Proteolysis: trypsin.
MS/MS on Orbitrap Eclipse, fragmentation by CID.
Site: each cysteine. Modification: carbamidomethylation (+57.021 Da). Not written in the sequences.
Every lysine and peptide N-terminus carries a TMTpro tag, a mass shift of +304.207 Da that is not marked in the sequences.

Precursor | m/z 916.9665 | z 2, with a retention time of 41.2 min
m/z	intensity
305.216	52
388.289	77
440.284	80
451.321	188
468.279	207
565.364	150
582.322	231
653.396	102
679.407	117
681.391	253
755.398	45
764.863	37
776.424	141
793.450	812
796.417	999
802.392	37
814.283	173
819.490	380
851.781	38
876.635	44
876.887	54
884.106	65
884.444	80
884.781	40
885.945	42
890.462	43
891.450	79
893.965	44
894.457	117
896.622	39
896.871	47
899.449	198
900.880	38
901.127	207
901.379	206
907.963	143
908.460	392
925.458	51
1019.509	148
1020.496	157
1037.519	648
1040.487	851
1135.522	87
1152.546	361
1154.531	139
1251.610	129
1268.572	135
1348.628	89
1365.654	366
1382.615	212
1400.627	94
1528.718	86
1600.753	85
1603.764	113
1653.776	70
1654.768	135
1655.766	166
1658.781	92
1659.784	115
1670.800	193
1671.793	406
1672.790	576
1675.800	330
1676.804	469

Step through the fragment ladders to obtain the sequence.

At charge 2+, a precursor m/z of 916.9665 gives a neutral mass of 1831.918 Da.

The y-ion series, read from the C-terminus, with a start of 19.018 (water plus a proton):
y1 451.321: +432.303 = K(+304.21)
y2 565.364: +114.043 = N
y3 679.407: +114.043 = N
y4 793.450: +114.043 = N
y6 1037.519: +244.069 = a gap that fits D + E, or M(+15.99) + P (order open)
y7 1152.546: +115.027 = D
y8 1251.610: +99.064 = V
y9 1365.654: +114.044 = N
From the last y ion up to MH+: 467.27 = Y with the terminal +304.21

b series, N-terminal residue first, counted from a proton (1.007):
b1 468.279: +467.272 = Y with the terminal +304.21
b2 582.322: +114.043 = N
b3 681.391: +99.069 = V
b4 796.417: +115.026 = D
b5 925.458: +129.041 = E
b6 1040.487: +115.029 = D
b7 1154.531: +114.044 = N
b8 1268.572: +114.041 = N
b9 1382.615: +114.043 = N
Difference between MH+ less water and the last b ion: 432.30 = K(+304.21)

Sequence matched: YNVDEDNNNK (theoretical mass 1831.920 Da).

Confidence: 0.99
Identified fragments:
305.22 intact tag
440.28 a1
451.32 y1
468.28 b1
565.36 y2
582.32 b2
653.40 a3
679.41 y3
681.39 b3
776.42 y4-NH3
793.45 y4
796.42 b4
890.46 y5-H2O
891.45 y5-NH3
907.96 prec-H2O²⁺
925.46 b5
1019.51 y6-H2O
1020.50 y6-NH3
1037.52 y6
1040.49 b6
1135.52 y7-NH3
1152.55 y7
1154.53 b7
1251.61 y8
1268.57 b8
1348.63 y9-NH3
1365.65 y9
1382.62 b9